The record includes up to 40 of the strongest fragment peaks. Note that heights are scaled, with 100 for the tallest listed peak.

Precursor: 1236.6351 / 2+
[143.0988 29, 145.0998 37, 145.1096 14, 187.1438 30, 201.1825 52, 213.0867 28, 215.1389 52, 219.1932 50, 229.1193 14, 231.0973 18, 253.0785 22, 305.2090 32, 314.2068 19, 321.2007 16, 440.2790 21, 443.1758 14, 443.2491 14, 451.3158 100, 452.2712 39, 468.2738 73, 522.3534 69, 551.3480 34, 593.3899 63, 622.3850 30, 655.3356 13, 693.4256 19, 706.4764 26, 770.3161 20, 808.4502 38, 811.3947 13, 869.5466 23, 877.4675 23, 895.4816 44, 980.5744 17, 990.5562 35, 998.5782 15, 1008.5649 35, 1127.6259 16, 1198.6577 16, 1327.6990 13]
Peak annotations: y1+ +K[+304.2054] at 451.3158 | y2+ +A at 522.3534 | y3+ +A at 593.3899 | y4+ +L at 706.4764 | y6+ +EY at 998.5782 | y7+ +E at 1127.6259 | y8+ +A at 1198.6577 | y9+ +E at 1327.6990 | b2+ +TL at 215.1389 | b3+ +V at 314.2068 | b4+ +E at 443.2491 | y6-H2O+ at 980.5744 | a2+ at 187.1438 | cleaved tag at 305.2090
Assignment: TLVETETELEEAEEYLAAK[+304.2054], confident
Molecular formula: C101[13C]7H174N23[15N]O41 | Monoisotopic mass: 2471.2474 Da | Mass error: +3.4 ppm | Intensity explained: 39% | Backbone bonds with an ion: 11 of 18 | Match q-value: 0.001 | Protein match: Tubulin-specific chaperone A (C7M84_002316, A0A3R7PPY4) | Species: Penaeus vannamei

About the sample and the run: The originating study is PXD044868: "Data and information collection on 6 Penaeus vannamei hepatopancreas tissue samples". The material is from Penaeus vannamei. The sample: material: hepatopancreas; treatment: white spot syndrome virus infection; time: 12 h post infection. The digestion used trypsin. Spectra were acquired on Q Exactive HF.